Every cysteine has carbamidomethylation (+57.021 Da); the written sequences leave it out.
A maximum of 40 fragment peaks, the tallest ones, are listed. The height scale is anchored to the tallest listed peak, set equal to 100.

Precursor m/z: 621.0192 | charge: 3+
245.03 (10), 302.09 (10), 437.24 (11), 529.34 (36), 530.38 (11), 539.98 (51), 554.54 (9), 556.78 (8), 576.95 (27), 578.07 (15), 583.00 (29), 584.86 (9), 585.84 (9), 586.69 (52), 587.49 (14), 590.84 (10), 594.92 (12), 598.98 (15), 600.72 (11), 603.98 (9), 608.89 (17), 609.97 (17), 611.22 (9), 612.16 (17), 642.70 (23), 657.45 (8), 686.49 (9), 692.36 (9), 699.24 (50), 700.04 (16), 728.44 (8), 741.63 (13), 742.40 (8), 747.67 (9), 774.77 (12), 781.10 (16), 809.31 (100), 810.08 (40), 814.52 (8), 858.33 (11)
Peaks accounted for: {"686.49": "y6", "814.52": "y7", "642.70": "y11^2", "699.24": "y12^2", "809.31": "y14^2", "539.98": "y14^3", "583.00": "y15^3", "245.03": "b2", "302.09": "b3", "858.33": "b15^2"}
Sequence: DEGYIEKLVQVNRVAK
Conf.: 0.99
Mods: none | Elemental formula: C82H137N23O26 | Calculated monoisotopic mass: 1860.0105 Da | Error: +13.6 ppm | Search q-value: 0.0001 | Order taken from the database: E6-V9, V11-A15

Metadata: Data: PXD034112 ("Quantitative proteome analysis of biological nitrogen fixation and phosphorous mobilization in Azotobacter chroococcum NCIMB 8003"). Recorded for this sample: organism: Azotobacter chroococcum; strain: NCIMB 8003; material: cells. Peptides were generated by digestion with trypsin. Spectra from Orbitrap Fusion, fragmentation method CID. The fragment scans are low resolution (about ±0.5 m/z).